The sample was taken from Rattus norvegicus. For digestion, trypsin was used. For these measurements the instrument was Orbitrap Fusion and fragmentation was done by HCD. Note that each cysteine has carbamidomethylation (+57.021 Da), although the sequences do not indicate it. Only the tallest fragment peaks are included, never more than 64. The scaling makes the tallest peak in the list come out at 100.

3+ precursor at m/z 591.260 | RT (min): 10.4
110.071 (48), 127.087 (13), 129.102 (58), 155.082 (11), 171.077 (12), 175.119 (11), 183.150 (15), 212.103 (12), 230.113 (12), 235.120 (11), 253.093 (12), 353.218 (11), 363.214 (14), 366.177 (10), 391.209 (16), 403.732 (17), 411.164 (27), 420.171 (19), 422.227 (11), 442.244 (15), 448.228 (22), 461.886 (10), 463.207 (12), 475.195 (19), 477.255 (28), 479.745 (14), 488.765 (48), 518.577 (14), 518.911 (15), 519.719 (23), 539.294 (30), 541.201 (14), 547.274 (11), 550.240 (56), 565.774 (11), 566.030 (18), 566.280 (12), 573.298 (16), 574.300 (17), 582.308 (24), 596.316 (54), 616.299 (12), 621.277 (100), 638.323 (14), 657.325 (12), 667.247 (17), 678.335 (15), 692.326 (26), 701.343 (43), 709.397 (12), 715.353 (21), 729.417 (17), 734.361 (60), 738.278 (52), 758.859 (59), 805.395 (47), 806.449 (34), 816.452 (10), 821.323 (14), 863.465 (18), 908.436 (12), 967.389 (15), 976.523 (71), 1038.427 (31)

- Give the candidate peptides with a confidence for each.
  #1 DHQNDGATQALASCQR [90%]

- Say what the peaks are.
  - 110.071: immonium H
- 175.119: y1
- 212.103: GAT-H2O internal
- 230.113: GAT internal
- 253.093: b2
- 411.164: b8-H2O++
- 420.171: b8++
- 463.207: y3
- 475.195: b9-H2O++
- 519.719: b10++
- 550.240: y4
- 621.277: y5
- 667.247: b6
- 734.361: y6
- 738.278: b7
- 805.395: y7
- 821.323: b8-H2O
- 967.389: b9
- 1038.427: b10

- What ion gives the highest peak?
  m/z 621.277 is identified as y5, representing the last 5 residues (ASCQR), charge 1+.

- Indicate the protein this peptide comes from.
  Protein ERGIC-53 (Lman1, Q62902), residues 185 to 200.

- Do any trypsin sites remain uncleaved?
  None were missed.

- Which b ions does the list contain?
  b2, b6, b7, b8, b9 and b10.